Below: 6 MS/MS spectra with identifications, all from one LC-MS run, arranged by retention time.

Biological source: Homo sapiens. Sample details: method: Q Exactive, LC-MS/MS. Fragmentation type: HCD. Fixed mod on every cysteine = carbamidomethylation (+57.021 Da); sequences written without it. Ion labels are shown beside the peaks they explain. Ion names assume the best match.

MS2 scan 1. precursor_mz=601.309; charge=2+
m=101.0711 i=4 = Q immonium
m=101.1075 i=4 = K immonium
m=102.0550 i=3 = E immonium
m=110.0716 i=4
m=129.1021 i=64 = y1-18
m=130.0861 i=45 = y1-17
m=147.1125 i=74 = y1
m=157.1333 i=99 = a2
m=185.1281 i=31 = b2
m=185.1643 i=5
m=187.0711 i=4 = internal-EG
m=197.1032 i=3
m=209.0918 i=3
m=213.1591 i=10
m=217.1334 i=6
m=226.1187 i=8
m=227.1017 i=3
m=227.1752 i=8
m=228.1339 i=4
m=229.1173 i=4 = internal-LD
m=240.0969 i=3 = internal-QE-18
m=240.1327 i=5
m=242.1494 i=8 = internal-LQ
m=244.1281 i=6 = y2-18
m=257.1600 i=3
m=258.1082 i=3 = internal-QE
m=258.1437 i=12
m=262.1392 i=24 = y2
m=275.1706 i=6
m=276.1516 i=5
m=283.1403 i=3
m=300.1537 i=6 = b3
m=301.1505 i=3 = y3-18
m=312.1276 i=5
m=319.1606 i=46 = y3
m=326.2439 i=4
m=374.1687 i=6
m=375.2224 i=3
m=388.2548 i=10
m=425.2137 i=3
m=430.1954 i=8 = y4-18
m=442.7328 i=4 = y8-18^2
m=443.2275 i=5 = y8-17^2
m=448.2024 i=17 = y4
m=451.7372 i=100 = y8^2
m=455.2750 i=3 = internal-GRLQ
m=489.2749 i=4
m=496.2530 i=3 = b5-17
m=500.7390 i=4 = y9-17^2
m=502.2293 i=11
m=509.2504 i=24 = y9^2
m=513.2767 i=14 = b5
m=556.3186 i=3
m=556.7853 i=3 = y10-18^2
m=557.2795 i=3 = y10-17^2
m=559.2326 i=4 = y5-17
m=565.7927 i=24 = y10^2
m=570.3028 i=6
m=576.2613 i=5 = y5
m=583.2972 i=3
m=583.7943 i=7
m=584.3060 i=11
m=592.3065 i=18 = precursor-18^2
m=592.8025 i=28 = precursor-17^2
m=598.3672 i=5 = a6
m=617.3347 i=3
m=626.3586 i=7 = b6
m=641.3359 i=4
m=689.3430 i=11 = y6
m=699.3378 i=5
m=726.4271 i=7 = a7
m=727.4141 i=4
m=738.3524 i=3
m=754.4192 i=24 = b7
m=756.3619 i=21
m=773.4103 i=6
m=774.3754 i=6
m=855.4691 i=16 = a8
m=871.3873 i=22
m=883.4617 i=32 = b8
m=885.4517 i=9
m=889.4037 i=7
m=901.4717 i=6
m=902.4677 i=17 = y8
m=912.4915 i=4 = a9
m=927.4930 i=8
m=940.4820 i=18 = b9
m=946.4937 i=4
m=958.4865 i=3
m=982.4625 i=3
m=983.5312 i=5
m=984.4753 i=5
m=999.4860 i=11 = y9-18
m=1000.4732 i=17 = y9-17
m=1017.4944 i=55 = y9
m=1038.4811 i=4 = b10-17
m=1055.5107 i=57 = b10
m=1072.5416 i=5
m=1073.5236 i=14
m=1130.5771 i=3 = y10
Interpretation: ALDGRLQEGDK
Conf.: high
Mods: none | Share of listed intensity explained: 76% | Cleavages seen: 9 of 10

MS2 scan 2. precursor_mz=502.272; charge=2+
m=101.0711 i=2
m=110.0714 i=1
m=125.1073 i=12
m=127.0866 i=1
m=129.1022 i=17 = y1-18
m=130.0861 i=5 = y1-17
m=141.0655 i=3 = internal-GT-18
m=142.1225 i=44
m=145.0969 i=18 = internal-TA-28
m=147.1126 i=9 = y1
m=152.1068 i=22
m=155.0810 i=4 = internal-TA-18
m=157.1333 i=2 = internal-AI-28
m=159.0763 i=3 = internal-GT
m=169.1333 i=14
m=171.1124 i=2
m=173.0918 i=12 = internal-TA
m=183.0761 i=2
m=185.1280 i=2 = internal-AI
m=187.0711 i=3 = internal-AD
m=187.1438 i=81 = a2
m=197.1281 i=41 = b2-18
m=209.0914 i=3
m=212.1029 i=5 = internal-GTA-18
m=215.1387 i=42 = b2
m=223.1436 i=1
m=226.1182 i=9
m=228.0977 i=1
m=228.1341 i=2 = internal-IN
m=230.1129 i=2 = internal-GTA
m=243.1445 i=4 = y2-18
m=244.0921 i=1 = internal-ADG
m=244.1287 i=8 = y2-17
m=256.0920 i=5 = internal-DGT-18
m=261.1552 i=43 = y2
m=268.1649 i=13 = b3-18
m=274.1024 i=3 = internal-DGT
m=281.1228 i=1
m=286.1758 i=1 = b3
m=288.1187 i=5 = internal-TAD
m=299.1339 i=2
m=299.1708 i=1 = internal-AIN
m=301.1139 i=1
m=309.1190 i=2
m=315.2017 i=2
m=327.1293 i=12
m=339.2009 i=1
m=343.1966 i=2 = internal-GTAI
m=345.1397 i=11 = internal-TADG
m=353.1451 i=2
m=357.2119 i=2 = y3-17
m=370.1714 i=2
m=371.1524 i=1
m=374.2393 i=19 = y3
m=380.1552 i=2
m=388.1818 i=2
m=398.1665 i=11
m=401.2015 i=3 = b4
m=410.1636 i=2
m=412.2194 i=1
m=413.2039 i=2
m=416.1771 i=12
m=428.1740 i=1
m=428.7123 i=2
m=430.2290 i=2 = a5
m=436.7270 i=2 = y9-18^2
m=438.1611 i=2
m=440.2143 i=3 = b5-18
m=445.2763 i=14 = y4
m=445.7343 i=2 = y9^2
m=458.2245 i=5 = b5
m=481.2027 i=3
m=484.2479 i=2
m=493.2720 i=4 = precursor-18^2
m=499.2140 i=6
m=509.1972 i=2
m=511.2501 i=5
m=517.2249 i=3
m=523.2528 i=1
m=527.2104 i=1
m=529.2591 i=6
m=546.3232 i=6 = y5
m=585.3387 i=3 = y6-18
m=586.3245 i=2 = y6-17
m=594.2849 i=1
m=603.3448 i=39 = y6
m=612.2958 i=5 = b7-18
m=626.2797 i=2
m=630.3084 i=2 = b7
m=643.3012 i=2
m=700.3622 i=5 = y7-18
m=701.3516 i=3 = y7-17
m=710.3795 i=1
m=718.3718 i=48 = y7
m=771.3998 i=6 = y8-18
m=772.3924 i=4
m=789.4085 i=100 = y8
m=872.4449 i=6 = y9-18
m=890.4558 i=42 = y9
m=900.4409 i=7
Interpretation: LTADGTAINK
Conf.: high
Mods: none | Share of listed intensity explained: 75% | Cleavages seen: 9 of 9

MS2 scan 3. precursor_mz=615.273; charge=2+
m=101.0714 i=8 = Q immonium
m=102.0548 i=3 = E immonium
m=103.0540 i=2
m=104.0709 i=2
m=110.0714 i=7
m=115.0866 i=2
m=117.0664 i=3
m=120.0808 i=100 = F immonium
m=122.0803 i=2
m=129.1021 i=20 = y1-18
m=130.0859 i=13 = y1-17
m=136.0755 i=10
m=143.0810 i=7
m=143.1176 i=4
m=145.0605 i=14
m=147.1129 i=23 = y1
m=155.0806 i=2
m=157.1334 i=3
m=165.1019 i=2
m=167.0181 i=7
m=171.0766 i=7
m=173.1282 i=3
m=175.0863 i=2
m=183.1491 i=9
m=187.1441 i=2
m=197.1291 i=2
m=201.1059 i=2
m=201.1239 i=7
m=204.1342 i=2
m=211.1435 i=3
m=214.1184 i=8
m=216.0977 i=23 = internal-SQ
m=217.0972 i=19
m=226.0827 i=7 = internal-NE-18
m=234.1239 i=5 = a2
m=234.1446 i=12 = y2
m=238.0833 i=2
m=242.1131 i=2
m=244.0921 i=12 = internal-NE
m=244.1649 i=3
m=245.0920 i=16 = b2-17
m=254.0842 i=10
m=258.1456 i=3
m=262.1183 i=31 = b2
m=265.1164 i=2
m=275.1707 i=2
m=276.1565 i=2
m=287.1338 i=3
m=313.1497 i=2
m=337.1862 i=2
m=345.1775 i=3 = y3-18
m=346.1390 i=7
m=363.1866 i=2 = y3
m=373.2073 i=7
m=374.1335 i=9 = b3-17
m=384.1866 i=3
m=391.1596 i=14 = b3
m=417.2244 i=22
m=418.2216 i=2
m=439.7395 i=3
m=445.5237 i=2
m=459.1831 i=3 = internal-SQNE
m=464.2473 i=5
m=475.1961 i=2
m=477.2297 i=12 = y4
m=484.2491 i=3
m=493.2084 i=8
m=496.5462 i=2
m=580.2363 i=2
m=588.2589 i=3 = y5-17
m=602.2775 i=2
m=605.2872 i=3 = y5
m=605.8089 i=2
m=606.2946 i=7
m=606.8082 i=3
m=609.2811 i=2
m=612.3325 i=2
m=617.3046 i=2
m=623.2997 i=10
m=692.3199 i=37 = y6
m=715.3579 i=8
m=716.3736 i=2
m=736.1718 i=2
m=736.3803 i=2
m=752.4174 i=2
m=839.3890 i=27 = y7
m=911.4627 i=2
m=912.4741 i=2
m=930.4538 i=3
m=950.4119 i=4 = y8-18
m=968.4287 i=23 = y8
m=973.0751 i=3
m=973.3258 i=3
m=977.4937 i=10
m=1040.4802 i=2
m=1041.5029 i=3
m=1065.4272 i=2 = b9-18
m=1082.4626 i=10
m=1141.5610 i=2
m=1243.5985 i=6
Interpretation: FNEFSQNESK
Conf.: high
Mods: none | Share of listed intensity explained: 56% | Cleavages seen: 8 of 9

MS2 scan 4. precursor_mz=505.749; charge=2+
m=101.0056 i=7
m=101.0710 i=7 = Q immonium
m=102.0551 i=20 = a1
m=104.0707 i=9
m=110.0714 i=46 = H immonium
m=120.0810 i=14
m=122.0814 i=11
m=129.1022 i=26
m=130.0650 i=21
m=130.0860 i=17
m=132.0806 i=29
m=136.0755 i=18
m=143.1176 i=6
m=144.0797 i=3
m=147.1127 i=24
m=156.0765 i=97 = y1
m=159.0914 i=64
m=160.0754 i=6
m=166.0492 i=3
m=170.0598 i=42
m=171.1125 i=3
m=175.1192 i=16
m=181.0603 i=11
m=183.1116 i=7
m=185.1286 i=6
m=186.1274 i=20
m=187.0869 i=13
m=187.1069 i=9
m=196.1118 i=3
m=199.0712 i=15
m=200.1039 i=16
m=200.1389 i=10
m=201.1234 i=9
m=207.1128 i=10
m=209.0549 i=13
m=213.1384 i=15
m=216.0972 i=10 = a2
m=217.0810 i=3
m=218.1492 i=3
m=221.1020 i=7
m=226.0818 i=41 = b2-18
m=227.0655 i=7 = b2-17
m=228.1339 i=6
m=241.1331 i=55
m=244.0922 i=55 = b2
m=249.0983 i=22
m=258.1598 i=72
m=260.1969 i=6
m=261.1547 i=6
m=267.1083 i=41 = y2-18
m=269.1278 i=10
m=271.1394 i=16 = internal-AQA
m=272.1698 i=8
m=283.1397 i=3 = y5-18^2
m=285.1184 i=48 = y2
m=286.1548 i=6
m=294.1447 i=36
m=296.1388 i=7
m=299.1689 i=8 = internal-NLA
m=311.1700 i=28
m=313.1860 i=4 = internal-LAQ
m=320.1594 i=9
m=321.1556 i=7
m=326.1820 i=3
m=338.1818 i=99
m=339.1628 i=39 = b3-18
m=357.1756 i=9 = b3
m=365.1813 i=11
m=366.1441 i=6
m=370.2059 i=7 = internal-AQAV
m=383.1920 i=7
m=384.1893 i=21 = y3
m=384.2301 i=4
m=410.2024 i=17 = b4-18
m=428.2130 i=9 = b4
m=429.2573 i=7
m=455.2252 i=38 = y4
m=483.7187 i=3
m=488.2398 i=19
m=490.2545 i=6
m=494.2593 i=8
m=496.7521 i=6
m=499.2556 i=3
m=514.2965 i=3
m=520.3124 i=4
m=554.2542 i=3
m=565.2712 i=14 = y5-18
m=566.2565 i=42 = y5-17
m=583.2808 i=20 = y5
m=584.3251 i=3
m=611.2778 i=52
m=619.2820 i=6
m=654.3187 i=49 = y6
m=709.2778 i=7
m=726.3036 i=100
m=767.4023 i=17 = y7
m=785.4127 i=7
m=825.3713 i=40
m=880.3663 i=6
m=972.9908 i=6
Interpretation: ENLAQAVEH
Conf.: high
Mods: none | Share of listed intensity explained: 36% | Cleavages seen: 7 of 8
Probably mixed in: WVDGTDYR (2+), giving 175.1192 y1 | 286.1548 b2 | 338.1818 y2 | 554.2542 y4 | 611.2778 y5 | 726.3036 y6 | 825.3713 y7

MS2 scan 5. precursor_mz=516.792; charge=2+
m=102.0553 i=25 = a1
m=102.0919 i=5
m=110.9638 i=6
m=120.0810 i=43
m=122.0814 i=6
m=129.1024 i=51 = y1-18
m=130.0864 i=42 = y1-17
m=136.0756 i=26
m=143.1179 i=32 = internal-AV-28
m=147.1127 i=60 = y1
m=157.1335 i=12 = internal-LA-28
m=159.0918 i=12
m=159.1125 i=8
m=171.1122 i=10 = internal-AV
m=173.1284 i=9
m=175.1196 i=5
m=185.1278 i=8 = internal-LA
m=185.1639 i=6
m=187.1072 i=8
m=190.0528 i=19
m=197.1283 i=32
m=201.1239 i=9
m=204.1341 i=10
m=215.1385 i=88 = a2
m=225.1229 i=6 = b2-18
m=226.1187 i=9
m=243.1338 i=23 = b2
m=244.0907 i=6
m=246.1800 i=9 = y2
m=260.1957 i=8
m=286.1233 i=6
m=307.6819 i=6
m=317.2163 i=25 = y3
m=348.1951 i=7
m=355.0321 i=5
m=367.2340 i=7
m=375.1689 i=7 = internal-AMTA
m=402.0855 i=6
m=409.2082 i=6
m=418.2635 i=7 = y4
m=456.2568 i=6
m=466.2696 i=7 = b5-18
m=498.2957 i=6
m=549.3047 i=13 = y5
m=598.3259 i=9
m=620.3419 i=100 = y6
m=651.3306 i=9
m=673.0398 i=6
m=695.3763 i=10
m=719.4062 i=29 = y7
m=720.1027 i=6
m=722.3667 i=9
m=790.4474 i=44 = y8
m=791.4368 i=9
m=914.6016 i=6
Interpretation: ELAVAMTAVK
Conf.: high
Mods: none | Share of listed intensity explained: 63% | Cleavages seen: 8 of 9

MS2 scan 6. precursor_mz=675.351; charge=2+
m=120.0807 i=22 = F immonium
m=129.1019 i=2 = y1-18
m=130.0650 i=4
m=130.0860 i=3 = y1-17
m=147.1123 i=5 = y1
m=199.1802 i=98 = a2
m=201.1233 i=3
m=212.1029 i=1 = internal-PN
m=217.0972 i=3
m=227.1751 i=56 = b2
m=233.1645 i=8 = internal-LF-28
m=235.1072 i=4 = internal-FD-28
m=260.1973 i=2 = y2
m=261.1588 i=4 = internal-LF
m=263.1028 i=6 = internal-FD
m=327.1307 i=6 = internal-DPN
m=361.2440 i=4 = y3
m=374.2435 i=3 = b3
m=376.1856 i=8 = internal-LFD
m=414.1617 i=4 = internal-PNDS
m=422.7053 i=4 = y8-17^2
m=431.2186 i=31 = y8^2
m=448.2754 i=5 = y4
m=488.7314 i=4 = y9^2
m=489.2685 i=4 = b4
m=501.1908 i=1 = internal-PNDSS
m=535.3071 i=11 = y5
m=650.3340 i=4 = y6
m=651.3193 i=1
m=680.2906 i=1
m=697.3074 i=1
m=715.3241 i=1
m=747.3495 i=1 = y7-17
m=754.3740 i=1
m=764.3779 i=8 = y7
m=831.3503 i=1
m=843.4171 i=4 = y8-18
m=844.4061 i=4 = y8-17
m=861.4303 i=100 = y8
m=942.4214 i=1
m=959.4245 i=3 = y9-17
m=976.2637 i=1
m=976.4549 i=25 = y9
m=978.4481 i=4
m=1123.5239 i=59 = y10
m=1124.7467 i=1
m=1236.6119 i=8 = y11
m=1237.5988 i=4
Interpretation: ILFDPNDSSTLK
Conf.: high
Mods: none | Share of listed intensity explained: 95% | Cleavages seen: 11 of 11